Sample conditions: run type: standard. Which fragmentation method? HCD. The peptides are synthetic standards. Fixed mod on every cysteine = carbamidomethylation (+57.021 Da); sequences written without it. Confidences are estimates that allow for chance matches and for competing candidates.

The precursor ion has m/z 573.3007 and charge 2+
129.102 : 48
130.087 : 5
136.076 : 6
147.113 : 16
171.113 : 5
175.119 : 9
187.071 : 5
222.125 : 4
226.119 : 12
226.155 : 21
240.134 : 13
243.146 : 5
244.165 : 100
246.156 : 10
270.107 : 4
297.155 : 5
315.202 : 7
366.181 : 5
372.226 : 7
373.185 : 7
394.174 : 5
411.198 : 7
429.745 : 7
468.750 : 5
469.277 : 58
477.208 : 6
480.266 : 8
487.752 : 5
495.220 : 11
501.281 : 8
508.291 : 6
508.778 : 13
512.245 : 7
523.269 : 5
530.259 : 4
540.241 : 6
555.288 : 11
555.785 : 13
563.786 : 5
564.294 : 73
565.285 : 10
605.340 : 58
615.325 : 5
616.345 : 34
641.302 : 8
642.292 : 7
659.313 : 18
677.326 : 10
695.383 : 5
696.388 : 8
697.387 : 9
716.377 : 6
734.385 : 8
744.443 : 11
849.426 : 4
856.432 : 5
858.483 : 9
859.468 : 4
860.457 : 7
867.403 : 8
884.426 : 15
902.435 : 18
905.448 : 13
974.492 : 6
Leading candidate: EGTNKFPGAPK (prob. 0.99)
Modified residues: none
Precursor error: -0.7 ppm
Cleavages seen: 10 of 10
Precursor neutral mass: 1144.587 Da
Order taken from the database: none
Fragment ions:
244.17	y2
564.29	precursor-H2O++
469.28	y5
129.10	y1-H2O
616.35	y6
226.16	y2-H2O
902.44	b9
659.31	b6-H2O
147.11	y1
884.43	b9-H2O
508.78	y10++
226.12	internal PGA
744.44	y7
677.33	b6
858.48	y8
480.27	y9++
373.19	internal FPGA
512.25	b5-H2O
429.75	y8++
372.23	y4
315.20	y3
187.07	b2
130.09	y1-NH3
243.15	internal NK
270.11	b3-H2O
530.26	b5